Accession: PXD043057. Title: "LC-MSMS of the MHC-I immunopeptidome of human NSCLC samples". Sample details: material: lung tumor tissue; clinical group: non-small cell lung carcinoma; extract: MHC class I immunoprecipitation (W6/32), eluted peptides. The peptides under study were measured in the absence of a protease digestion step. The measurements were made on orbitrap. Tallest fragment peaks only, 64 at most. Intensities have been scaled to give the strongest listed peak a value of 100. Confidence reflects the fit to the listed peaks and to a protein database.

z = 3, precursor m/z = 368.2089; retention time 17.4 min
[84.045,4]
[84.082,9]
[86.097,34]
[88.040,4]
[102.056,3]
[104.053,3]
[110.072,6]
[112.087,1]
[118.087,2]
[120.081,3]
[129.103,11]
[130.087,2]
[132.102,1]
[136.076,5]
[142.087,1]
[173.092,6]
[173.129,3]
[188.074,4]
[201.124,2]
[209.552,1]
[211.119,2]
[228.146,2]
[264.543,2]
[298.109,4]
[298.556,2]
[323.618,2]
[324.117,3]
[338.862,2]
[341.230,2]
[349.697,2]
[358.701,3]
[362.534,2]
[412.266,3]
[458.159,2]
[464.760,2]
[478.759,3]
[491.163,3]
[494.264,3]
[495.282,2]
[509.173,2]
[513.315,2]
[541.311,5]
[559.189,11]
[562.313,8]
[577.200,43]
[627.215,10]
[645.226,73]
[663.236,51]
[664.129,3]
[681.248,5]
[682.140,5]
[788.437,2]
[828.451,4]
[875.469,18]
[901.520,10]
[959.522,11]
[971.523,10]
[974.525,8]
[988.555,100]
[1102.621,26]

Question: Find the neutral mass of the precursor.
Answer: It is 1101.605 Da, since (m/z − 1.00728) × 3 gives that value.

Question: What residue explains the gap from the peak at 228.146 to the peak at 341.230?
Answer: The spacing of 113.084 matches leucine or isoleucine (L/I), whose residue mass is 113.084.

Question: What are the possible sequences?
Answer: ARLAEMRQK
Confidence: 99%

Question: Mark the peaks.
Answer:
84.045	E-18 immonium
84.082	K-17 immonium
86.097	L/I immonium
102.056	E immonium
104.053	M immonium
112.087	R-17 immonium
129.103	y1-18
130.087	y1-17
211.119	b2-17
228.146	b2
341.230	b3
362.534	p-17(3+)
412.266	b4
478.759	b8(2+)
513.315	a5
541.311	b5
562.313	y4
828.451	b7
875.469	y7
1102.621	p

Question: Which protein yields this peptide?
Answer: DNA (cytosine-5)-methyltransferase 1 (DNMT1, P26358), residues 897 to 905.

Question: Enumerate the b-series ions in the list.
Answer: b2, b3, b4, b5, b7 and b8.

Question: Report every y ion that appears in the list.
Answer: y4 and y7.

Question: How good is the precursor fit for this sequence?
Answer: With a calculated m/z of 368.2098, the error comes to -2.6 ppm.